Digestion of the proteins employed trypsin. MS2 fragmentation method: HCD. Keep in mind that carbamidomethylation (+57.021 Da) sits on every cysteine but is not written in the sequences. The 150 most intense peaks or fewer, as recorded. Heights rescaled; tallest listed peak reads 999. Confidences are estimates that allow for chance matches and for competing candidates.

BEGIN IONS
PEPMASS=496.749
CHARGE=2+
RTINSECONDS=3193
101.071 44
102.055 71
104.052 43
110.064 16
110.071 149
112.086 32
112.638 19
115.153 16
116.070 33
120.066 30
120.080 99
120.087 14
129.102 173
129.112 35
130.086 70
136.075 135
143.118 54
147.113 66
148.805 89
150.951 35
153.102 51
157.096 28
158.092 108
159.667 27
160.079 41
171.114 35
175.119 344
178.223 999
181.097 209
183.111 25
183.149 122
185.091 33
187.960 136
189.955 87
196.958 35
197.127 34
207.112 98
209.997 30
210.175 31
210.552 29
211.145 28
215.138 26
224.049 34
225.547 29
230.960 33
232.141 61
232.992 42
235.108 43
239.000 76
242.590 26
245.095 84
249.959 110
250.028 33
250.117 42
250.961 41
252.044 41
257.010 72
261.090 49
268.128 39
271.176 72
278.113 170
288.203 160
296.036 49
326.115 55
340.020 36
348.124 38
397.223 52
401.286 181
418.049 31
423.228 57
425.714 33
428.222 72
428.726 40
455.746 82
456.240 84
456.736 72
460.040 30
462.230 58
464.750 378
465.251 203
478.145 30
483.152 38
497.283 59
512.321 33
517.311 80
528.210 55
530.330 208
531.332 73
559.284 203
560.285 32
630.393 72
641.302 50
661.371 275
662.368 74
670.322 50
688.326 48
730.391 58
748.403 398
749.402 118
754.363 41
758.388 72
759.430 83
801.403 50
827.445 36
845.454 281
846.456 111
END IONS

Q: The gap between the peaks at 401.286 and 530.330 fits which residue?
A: Spacing 129.044 -> glutamate (E), residue mass 129.043.

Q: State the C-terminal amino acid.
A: Arginine [R].

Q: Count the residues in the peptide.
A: It contains 8 residues.

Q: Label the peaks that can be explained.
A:
175.119 y1
288.203 y2
401.286 y3
530.330 y4
661.371 y5
748.403 y6
845.454 y7
423.228 y7^2
245.095 b2
158.092 y1-NH3
271.176 y2-NH3
512.321 y4-H2O
730.391 y6-H2O
827.445 y7-H2O
181.097 b2-CH4SO
268.128 b3-CH4SO
528.210 b5-CH4SO
464.750 p-CH4SO^2
348.124 internal SME
102.055 Imm-E
104.052 Imm-M
112.086 Imm-R-NH3
129.112 Imm-R
465.251 p-CH4SO^2 isotope
531.332 y4 isotope
662.368 y5 isotope
749.402 y6 isotope
846.456 y7 isotope

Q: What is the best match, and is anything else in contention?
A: M(+15.99)PSMEILR, 99%

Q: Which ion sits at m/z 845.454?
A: The annotation at m/z 845.454 is y7, which stands for the last 7 residues (PSMEILR), charge 1+.

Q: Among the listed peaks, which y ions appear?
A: y1, y2, y3, y4, y5, y6 and y7.